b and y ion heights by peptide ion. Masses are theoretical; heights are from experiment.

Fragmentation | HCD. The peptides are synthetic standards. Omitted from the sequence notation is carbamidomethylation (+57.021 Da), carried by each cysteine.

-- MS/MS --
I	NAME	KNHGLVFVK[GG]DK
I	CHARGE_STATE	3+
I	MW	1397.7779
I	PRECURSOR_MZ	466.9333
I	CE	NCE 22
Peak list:
895.515(100) = b8
849.483(1600) = y6
796.446(1300) = b7
750.414(10000) = y5
649.378(3799) = b6
635.849(600) = y10^2+
626.844(600) = b10^2+
603.346(7202) = y4
578.827(200) = y9^2+
569.330(900) = b9^2+
550.310(2700) = b5
504.278(7500) = y3
448.261(5498) = b8^2+
437.226(300) = b4
425.245(1500) = y6^2+
398.727(6201) = b7^2+
380.204(300) = b3
375.711(4199) = y5^2+
325.193(8901) = b6^2+
302.177(1100) = y4^2+
275.658(2100) = b5^2+
262.140(1100) = y2
243.145(100) = b2
219.116(100) = b4^2+
147.113(400) = y1

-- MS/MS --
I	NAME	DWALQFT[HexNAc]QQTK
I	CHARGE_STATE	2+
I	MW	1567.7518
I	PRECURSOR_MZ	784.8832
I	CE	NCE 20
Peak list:
1083.532(3201) = y7
955.473(1899) = y6
808.405(1100) = y5
761.362(2800) = b6
614.293(2900) = b5
504.278(2400) = y4
486.235(6802) = b4
376.219(2000) = y3
373.151(10000) = b3
302.114(6201) = b2
248.160(1100) = y2
147.113(2700) = y1

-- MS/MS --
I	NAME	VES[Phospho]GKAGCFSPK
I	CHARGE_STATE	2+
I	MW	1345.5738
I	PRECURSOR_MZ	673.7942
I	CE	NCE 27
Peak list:
951.472(3701) = y9
894.450(1600) = y8
766.355(10000) = y7
695.318(4299) = y6
581.233(1300) = b5
559.739(3999) = y10^2+
476.239(900) = y9^2+
396.117(1100) = b3
331.198(2500) = y3
244.166(7202) = y2
229.118(2000) = b2
147.113(2000) = y1

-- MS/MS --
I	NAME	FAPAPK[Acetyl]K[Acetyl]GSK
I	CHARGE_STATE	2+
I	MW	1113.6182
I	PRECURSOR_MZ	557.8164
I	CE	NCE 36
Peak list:
896.520(1600) = y8
799.467(1899) = y7
728.430(10000) = y6
631.377(900) = y5
484.282(100) = y9^2+
461.272(2000) = y4
448.764(3101) = y8^2+
400.237(900) = y7^2+
364.719(6201) = y6^2+
316.166(300) = b3
291.166(400) = y3
234.145(200) = y2
219.113(900) = b2
147.113(300) = y1

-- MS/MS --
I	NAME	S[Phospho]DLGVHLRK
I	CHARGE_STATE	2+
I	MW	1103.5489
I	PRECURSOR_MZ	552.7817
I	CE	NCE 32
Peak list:
822.531(500) = y7
709.447(10000) = y6
689.265(200) = b6
652.425(2100) = y5
553.357(7998) = y4
469.283(1600) = y8^2+
453.138(500) = b4
416.298(2600) = y3
411.769(9199) = y7^2+
396.117(1000) = b3
355.227(2900) = y6^2+
326.716(600) = y5^2+
303.214(1700) = y2
283.033(800) = b2
277.182(1300) = y4^2+
147.113(500) = y1

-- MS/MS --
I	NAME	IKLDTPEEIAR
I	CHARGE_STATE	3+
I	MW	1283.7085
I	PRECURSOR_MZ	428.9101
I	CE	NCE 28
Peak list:
1043.537(100) = y9
930.453(300) = y8
926.483(500) = b8
815.426(300) = y7
797.440(800) = b7
714.378(1899) = y6
668.398(200) = b6
617.325(4700) = y5
586.320(1300) = y10^2+
571.345(2700) = b5
555.806(200) = b10^2+
488.283(10000) = y4
408.217(400) = y7^2+
399.224(600) = b7^2+
359.240(5200) = y3
357.693(5498) = y6^2+
355.270(300) = b3
334.703(1100) = b6^2+
286.176(300) = b5^2+
246.156(3201) = y2
242.186(1000) = b2
180.124(300) = y3^2+
175.119(1899) = y1

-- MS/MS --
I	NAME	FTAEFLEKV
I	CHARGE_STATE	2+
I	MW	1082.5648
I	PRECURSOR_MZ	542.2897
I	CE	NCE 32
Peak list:
936.504(4700) = y8
835.456(10000) = y7
764.419(2500) = y6
635.376(3601) = y5
596.271(200) = b5
488.308(1400) = y4
449.203(1400) = b4
375.224(2500) = y3
320.160(400) = b3
249.123(4500) = b2
246.181(3899) = y2
118.086(600) = y1

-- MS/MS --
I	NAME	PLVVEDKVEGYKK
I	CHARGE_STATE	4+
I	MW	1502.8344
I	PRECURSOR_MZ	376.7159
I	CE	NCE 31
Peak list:
1095.568(700) = y9
966.525(1400) = y8
851.499(700) = y7
781.445(200) = b7
723.404(3201) = y6
653.350(500) = b6
647.356(1400) = y11^2+
624.335(3799) = y5
597.822(6602) = y10^2+
548.288(3301) = y9^2+
538.324(400) = b5
495.293(3501) = y4
483.766(2900) = y8^2+
438.271(700) = y3
426.253(1899) = y7^2+
409.281(2000) = b4
398.884(200) = y10^3+
362.205(1300) = y6^2+
322.847(1899) = y8^3+
312.671(100) = y5^2+
310.213(7598) = b3
284.504(500) = y7^3+
275.208(2500) = y2
248.150(1400) = y4^2+
219.639(400) = y3^2+
211.144(10000) = b2
147.113(4600) = y1

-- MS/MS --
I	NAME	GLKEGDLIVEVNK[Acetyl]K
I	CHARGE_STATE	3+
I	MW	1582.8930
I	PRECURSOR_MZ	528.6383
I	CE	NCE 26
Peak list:
1054.578(500) = b10
925.535(900) = b9
871.525(500) = y7
826.467(6201) = b8
758.441(10000) = y6
713.383(9302) = b7
707.401(500) = y12^2+
659.372(9502) = y5
600.299(1300) = b6
530.330(6001) = y4
463.271(400) = b9^2+
431.261(2800) = y3
413.737(500) = b8^2+
379.724(3301) = y6^2+
357.195(600) = b7^2+
317.218(900) = y2
299.208(300) = b3
265.668(100) = y4^2+
147.113(200) = y1

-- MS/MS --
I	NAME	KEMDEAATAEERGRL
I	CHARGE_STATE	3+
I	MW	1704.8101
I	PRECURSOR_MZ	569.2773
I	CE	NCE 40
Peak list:
1002.533(556) = y9
789.365(9166) = y14^2+
724.844(10000) = y13^2+
704.292(556) = b6
659.323(5000) = y12^2+
630.368(417) = y5
601.810(8054) = y11^2+
537.289(3610) = y10^2+
501.770(1527) = y9^2+
501.326(833) = y4
466.251(833) = y8^2+
415.728(417) = y7^2+
389.185(417) = b3
380.209(417) = y6^2+
345.224(833) = y3
315.688(2637) = y5^2+
258.145(1111) = b2
251.166(833) = y4^2+
132.102(833) = y1

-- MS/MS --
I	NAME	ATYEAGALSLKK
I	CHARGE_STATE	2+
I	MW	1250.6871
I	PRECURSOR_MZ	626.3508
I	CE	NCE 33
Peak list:
1180.657(200) = y11
1079.609(3701) = y10
916.546(5801) = y9
787.504(10000) = y8
716.466(6602) = y7
664.294(200) = b7
659.445(1100) = y6
593.257(200) = b6
590.832(900) = y11^2+
588.408(1700) = y5
540.308(2600) = y10^2+
536.235(200) = b5
475.324(2800) = y4
465.198(1400) = b4
458.777(500) = y9^2+
394.255(400) = y8^2+
388.292(1300) = y3
358.737(100) = y7^2+
336.155(700) = b3
275.208(2900) = y2
173.092(2900) = b2
147.113(1400) = y1